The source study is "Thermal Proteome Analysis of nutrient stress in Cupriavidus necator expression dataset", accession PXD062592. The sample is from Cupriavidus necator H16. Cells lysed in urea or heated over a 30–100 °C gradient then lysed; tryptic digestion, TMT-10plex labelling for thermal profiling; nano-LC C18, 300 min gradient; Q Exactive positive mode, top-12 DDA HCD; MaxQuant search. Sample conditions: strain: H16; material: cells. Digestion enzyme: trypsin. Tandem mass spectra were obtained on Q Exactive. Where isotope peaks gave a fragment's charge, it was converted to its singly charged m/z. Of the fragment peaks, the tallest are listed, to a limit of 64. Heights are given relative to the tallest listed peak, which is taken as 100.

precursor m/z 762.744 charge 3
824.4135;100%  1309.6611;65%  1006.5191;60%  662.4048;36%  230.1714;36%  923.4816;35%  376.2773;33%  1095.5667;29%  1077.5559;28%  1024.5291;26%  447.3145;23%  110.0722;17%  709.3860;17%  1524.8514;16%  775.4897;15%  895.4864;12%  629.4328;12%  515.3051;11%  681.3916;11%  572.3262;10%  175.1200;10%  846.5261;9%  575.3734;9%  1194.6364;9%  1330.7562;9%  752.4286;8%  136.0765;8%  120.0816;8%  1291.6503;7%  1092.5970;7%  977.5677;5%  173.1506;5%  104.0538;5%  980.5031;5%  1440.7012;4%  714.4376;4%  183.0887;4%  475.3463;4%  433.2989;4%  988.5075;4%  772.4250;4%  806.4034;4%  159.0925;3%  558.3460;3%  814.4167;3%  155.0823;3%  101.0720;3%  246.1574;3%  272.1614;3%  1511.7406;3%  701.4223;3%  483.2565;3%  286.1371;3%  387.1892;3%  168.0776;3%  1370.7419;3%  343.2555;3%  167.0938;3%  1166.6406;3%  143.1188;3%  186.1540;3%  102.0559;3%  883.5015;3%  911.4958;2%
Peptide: (tmt)-GIDGHDVTAVDMAISQAK(tmt)
ID confidence: high
Matched intensity: 81%
Bond coverage: 15 of 17
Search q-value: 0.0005
Protein match: Transketolase (tktA, Q0K6Z9)
Observed mass: 2285.210 Da
Order not fixed by the main ion series: G1-D3
Assigned peaks:
* 824.4135 = b6
* 1309.6611 = b11
* 1006.5191 = b8-H2O
* 662.4048 = y4
* 230.1714 = whole tag
* 923.4816 = b7
* 376.2773 = y1
* 1095.5667 = b9
* 1077.5559 = b9-H2O
* 1024.5291 = b8
* 447.3145 = y2
* 110.0722 = H immonium
* 709.3860 = b5
* 775.4897 = y5
* 895.4864 = a7
* 515.3051 = b3
* 681.3916 = a5
* 572.3262 = b4
* 846.5261 = y6
* 575.3734 = y3
* 1194.6364 = b10
* 1291.6503 = b11-H2O
* 1092.5970 = y8
* 977.5677 = y7
* 104.0538 = M immonium
* 1440.7012 = b12
* 806.4034 = b6-H2O
* 558.3460 = y3-NH3
* 101.0720 = Q immonium
* 272.1614 = internal VTA
* 1511.7406 = b13
* 387.1892 = internal DVTA
* 1166.6406 = a10